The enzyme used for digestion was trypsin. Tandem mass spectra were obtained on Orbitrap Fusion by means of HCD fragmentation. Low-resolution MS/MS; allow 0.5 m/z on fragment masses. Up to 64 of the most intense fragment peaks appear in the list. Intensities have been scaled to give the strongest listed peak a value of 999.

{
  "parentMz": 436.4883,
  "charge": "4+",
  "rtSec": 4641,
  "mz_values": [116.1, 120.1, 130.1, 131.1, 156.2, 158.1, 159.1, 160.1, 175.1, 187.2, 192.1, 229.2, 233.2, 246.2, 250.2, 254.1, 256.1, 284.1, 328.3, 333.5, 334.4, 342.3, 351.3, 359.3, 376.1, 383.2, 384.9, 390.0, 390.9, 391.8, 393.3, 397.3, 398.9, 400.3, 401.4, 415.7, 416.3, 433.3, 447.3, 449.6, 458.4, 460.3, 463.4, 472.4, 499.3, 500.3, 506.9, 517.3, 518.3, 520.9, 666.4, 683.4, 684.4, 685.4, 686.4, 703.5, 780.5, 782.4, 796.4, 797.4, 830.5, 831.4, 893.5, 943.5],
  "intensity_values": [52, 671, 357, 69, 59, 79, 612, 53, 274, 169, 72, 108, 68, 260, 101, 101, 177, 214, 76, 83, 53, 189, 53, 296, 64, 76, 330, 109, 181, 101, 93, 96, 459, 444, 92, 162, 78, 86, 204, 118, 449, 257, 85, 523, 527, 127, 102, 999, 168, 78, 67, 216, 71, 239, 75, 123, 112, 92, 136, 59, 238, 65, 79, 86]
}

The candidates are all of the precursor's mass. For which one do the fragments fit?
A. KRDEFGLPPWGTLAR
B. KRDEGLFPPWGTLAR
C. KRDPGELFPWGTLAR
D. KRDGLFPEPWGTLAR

C, that is, KRDPGELFPWGTLAR. Totals of matched b and y ions: 12 for A, 12 for B, 15 for C and 12 for D.

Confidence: very high
Peak assignments: 175.1 y1; 246.2 y2; 359.3 y3; 460.3 y4; 517.3 y5; 703.5 y6; 400.3 b3; 683.4 b6; 796.4 b7; 398.9 b7 2+; 943.5 b8; 472.4 b8 2+; 520.9 b9 2+; 158.1 y1-NH3; 229.2 y2-NH3; 685.4 y6-H2O; 782.4 y7-H2O; 383.2 b3-NH3; 666.4 b6-NH3; 390.0 b7-H2O 2+; 463.4 b8-H2O 2+; 342.3 y3-NH3 or b6 2+; 120.1 F immonium; 159.1 W immonium; 401.4 b3 13C; 518.3 y5 13C; 684.4 b6 13C; 797.4 b7 13C